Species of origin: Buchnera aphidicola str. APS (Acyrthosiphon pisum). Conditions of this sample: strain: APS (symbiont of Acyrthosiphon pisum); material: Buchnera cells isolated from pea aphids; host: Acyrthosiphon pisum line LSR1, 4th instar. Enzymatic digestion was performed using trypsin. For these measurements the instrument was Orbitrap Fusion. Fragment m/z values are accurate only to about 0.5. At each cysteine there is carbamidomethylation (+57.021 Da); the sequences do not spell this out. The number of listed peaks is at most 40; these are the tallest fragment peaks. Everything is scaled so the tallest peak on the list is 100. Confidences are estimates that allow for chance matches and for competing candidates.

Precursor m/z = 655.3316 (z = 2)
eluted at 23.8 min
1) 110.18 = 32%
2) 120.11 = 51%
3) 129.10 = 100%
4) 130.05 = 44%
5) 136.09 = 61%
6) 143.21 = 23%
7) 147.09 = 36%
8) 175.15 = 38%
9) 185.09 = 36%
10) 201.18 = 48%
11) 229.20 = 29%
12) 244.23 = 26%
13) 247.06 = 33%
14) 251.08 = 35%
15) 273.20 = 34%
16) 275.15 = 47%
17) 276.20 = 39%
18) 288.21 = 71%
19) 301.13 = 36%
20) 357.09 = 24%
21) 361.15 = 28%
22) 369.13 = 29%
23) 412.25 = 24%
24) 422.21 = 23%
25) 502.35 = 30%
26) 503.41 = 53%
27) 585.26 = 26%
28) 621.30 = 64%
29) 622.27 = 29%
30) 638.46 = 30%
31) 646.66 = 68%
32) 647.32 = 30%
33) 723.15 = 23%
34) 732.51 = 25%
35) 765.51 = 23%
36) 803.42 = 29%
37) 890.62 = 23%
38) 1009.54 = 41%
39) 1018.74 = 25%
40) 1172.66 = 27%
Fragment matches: y1 +K 147.09 | y2 +K 275.15 | y3 +F 422.21 | y4 +Y 585.26 | y5 +F 732.51 | y6 +A 803.42 | y8 +SQ 1018.74 | y1-H2O 129.10 | b3-H2O 361.15 | p-H2O²⁺ 646.66 | p-NH3²⁺ 647.32 | Imm-F 120.11 | Imm-Y 136.09
Best candidate: QYSQAFYFKK (prob. 99%)
Formula: C64H88N14O16; Calculated monoisotopic mass: 1308.6503 Da; Bonds covered: 7 of 9; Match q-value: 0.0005; Source protein: Flagellum-specific ATP synthase (fliI, P57178)